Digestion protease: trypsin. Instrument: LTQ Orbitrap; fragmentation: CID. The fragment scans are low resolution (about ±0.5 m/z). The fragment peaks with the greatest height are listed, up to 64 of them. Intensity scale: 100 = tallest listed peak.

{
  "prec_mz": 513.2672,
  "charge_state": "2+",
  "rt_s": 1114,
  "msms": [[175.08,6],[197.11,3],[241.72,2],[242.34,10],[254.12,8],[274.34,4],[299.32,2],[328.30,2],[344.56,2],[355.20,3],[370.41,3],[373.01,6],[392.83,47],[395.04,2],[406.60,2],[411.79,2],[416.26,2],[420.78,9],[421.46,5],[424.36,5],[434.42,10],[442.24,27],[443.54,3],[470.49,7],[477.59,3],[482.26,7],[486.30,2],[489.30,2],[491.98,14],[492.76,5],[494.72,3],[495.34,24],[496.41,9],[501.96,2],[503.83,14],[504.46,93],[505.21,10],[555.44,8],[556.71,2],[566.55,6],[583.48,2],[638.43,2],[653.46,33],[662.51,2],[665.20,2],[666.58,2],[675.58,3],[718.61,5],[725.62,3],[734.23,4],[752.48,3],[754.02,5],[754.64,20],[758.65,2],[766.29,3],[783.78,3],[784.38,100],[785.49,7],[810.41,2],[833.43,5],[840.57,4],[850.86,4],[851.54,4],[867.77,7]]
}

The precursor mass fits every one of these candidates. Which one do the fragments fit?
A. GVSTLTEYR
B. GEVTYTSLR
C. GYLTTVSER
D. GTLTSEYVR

D

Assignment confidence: 0.99
Assignments: 254.12 b3-H2O | 274.34 y2 | 434.42 y7++ | 442.24 b5-H2O | 504.46 precursor-H2O++ | 566.55 y4 | 653.46 y5 | 752.48 b7 | 754.64 y6 | 851.54 b8 | 867.77 y7